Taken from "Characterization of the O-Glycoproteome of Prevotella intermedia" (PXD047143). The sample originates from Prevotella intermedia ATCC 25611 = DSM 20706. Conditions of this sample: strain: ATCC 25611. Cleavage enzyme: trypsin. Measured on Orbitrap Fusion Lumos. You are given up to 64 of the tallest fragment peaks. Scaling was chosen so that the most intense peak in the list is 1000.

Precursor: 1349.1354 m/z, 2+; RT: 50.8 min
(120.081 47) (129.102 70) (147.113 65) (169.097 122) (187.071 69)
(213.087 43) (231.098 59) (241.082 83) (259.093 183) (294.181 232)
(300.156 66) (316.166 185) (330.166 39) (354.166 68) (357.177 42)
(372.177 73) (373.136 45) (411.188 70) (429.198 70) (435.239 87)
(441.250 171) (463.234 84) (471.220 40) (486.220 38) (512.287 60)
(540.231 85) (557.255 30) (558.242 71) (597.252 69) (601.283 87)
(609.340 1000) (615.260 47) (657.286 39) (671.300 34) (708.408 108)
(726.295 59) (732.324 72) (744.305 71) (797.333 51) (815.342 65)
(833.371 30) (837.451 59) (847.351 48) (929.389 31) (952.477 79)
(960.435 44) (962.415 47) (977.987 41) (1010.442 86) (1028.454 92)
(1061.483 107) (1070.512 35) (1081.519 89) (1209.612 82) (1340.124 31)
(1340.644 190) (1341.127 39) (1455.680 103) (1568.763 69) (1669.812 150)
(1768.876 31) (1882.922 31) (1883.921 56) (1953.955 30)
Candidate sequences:
* [+42.0106]-SELGEGEANVTLDMKEDEVPAFFK (strong)
PTMs: acetylation on the N-terminus
Share of listed intensity explained: 85%
Bond coverage: 22 of 23
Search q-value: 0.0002
Measured neutral mass: 2696.256 Da
Fragment annotation: 147.11 y1; 294.18 y2; 441.25 y3; 512.29 y4; 609.34 y5; 708.41 y6; 837.45 y7; 952.48 y8; 1081.52 y9; 1209.61 y10; 1340.64 y11; 1455.68 y12; 1568.76 y13; 1669.81 y14; 1768.88 y15; 1882.92 y16; 1953.96 y17; 1070.51 y19^2; 259.09 b2; 372.18 b3; 429.20 b4; 558.24 b5; 615.26 b6; 744.31 b7; 815.34 b8; 929.39 b9; 1028.45 b10; 129.10 y1-18; 241.08 b2-18; 354.17 b3-18; 411.19 b4-18; 540.23 b5-18; 597.25 b6-18; 726.30 b7-18; 797.33 b8-18; 1010.44 b10-18; 231.10 a2; 1340.12 p-18^2; 169.10 internal-PA; 187.07 internal-GE; 300.16 internal-ELG; 316.17 internal-PAF; 330.17 internal-TLD; 357.18 internal-LGEG; 373.14 internal-GEGE; 463.23 internal-PAFF; 120.08 imm. F; 1883.92 y16 isotope